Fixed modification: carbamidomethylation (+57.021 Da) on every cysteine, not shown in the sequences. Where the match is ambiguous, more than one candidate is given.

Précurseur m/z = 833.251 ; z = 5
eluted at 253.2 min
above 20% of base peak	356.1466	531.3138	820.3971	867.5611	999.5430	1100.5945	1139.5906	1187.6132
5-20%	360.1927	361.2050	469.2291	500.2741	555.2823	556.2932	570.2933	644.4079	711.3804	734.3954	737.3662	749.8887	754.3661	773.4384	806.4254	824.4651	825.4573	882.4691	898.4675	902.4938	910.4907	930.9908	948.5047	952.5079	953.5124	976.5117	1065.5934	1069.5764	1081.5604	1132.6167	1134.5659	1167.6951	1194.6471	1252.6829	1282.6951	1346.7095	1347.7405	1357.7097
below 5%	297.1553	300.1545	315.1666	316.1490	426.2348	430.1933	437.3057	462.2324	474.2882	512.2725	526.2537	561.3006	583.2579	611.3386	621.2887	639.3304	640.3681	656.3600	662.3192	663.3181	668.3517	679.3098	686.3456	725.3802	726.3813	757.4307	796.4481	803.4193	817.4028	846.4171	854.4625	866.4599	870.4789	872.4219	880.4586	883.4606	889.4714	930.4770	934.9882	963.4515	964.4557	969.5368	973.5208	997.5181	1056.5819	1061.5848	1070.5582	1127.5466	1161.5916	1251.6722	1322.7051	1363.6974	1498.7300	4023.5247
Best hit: DKAGPHKEIYPYVIQELRPTLNELGISTPEELGLDKV
How sure: confident
Molecular formula: C188H301N47O59 | Calculated monoisotopic mass: 4161.1998 Da | Share of listed intensity explained: 50% | Bond coverage: 19 of 36 | Source protein: Cytochrome c oxidase subunit 5A, mitochondrial (COX5A, P20674) | Location: 114-150 | Taxon: Homo sapiens
Explained peaks:
mz,ion
361.2050,y3
474.2882,y4
531.3138,y5
644.4079,y6
773.4384,y7
902.4938,y8
999.5430,y9
500.2741,y9^2+
1100.5945,y10
1187.6132,y11
1357.7097,y13
315.1666,b3
734.3954,b7
976.5117,b9
1139.5906,b10
570.2933,b10^2+
749.8887,b13^2+
806.4254,b14^2+
934.9882,b16^2+
1069.5764,b18^2+
1346.7095,b23^2+
1282.6951,y12-H2O
297.1553,b3-H2O
846.4171,b8-NH3
561.3006,b10-H2O^2+
300.1545,int(ELG)
356.1466,int(PEE)
360.1927,int(PYV)
426.2348,int(PTLN)
469.2291,int(PEEL)
526.2537,int(PEELG)

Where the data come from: Sample organism: Homo sapiens. Peptides were fragmented with HCD.